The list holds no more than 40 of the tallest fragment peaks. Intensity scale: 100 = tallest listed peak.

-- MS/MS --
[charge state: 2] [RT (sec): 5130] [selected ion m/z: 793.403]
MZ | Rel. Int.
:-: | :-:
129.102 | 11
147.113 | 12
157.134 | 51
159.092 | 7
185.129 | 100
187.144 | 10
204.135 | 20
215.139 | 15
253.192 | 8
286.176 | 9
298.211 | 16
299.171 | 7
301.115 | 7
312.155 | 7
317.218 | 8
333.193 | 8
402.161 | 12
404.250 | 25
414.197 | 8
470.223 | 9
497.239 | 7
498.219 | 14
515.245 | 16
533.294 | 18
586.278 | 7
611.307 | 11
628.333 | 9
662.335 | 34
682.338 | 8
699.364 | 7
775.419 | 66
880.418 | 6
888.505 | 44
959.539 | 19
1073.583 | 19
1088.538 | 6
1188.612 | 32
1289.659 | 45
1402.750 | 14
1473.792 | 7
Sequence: (carb)-NLQVHMNPYLWK 35%
Measured neutral mass: 1584.791 Da
Peak annotations: 129.10 is y1-18, 147.11 is y1, 159.09 is imm(W), 333.19 is y2, 880.42 is b7, 1088.54 is y8

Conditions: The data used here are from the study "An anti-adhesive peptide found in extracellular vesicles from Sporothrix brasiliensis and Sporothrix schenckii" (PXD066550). Origin (species): Sporothrix sp. Extracellular vesicles were isolated from two sporotrichosis agents, Sporothrix brasiliensis and Sporothrix schenckii, grown on solid medium, and their protein cargo was characterised by label-free proteomics to find shared and species-specific components. Three biological replicates per species were run, mostly in technical duplicate. EVs lyophilized, bead-lysed in 8 M urea, reduced (DTT), alkylated (iodoacetamide), trypsin-digested, stage-tip desalted; nanoLC C18 90-min gradient on Orbitrap Exploris 480, DDA with HCD. Enzyme used for proteolysis: trypsin. Instrument: Orbitrap Exploris 480; fragmentation: HCD.